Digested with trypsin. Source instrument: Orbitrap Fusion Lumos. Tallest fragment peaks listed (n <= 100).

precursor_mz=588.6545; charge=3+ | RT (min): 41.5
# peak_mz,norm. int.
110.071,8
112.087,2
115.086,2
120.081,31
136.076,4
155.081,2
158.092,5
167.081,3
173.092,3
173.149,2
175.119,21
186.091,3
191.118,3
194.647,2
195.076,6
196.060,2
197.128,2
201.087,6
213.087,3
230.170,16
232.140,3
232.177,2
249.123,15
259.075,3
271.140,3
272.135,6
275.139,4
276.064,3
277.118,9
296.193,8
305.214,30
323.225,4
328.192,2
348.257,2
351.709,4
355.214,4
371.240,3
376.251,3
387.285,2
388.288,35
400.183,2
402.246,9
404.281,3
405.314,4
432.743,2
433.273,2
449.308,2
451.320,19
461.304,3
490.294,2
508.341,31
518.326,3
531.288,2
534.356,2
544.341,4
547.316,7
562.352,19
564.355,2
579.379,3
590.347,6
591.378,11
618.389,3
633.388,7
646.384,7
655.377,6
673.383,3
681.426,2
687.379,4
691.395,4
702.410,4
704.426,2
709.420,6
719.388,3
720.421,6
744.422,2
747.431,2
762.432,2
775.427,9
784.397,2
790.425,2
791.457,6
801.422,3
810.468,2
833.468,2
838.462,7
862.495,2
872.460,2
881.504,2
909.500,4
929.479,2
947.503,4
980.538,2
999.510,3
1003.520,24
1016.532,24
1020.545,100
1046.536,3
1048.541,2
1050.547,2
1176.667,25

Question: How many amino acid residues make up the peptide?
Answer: Its length is 10 residues.

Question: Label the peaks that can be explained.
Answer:
451.320: y_1
508.341: y_2
655.377: y_3
328.192: y_3++
744.422: y_8++
277.118: b_2
709.420: b_3
355.214: b_3++
838.462: b_4
909.500: b_5
980.538: b_6
591.378: y_3-CH4SO
296.193: y_3-CH4SO++
720.421: y_4-CH4SO
791.457: y_5-CH4SO
862.495: y_6-CH4SO
249.123: a_2
681.426: a_3
810.468: a_4
881.504: a_5
120.081: imm F
305.214: whole tag

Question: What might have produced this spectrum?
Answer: FEK[TMTpro]EAAEM[Oxidation]GK[TMTpro] (secure, 99%)